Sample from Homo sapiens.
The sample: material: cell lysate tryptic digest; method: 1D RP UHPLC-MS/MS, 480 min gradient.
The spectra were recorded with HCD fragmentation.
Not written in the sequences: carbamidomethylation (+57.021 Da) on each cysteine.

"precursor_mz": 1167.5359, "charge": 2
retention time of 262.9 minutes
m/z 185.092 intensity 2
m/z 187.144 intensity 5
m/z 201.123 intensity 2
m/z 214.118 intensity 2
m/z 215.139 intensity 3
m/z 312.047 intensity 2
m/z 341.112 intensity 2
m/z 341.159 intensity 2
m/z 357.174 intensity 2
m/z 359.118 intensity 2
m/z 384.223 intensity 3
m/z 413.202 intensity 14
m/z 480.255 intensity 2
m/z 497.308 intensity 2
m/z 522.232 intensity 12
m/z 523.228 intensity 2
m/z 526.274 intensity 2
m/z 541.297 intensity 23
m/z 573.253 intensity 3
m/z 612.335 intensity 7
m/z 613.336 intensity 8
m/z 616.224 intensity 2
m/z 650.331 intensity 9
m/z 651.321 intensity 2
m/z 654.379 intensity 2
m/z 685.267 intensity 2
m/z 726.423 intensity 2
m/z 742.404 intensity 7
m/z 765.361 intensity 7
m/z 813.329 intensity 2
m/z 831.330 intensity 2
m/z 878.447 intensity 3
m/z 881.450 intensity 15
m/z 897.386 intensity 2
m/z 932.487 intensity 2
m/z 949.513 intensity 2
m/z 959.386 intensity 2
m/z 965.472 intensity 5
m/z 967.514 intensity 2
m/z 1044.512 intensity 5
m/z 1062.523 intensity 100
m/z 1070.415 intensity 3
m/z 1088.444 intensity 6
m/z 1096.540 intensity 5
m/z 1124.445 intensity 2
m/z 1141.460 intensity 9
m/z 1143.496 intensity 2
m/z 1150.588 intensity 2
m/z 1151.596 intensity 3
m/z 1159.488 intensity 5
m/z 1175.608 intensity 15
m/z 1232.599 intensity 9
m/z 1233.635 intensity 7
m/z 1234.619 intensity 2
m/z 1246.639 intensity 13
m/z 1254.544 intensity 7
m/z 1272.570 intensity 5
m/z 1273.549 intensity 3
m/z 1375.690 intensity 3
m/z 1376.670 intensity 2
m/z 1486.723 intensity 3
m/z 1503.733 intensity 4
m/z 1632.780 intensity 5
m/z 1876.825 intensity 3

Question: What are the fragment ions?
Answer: 522.232 [y4] | 650.331 [y5] | 765.361 [y6] | 878.447 [y7] | 965.472 [y8] | 1062.523 [y9] | 1175.608 [y10] | 1246.639 [y11] | 1375.690 [y12] | 1503.733 [y13] | 1632.780 [y14] | 1876.825 [y16] | 215.139 [b2] | 573.253 [b5] | 831.330 [b7] | 959.386 [b8] | 1088.444 [b9] | 1159.488 [b10] | 1272.570 [b11] | 1044.512 [y9-H2O] | 1486.723 [y13-NH3] | 685.267 [b6-NH3] | 813.329 [b7-H2O] | 1070.415 [b9-H2O] | 1141.460 [b10-H2O] | 1254.544 [b11-H2O] | 187.144 [a2] | 185.092 [internal PS] | 201.123 [internal SL] | 341.112 [internal END-H2O] | 341.159 [internal PGW] | 357.174 [internal LEN] | 359.118 [internal END] | 413.202 [internal PSLD] | 541.297 [internal PSLDK]

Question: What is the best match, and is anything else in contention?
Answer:
1. TLENDEEQEALPSLDKPGWY (99%)

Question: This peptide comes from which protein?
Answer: 5'-nucleotidase domain-containing protein 1 (NT5DC1, Q5TFE4), residues 266 to 285.

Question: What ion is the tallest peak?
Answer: It is y9 at m/z 1062.523: the last 9 residues (PSLDKPGWY), charge 1+.

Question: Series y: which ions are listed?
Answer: y4, y5, y6, y7, y8, y9, y10, y11, y12, y13, y14 and y16.

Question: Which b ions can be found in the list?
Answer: b2, b5, b7, b8, b9, b10 and b11.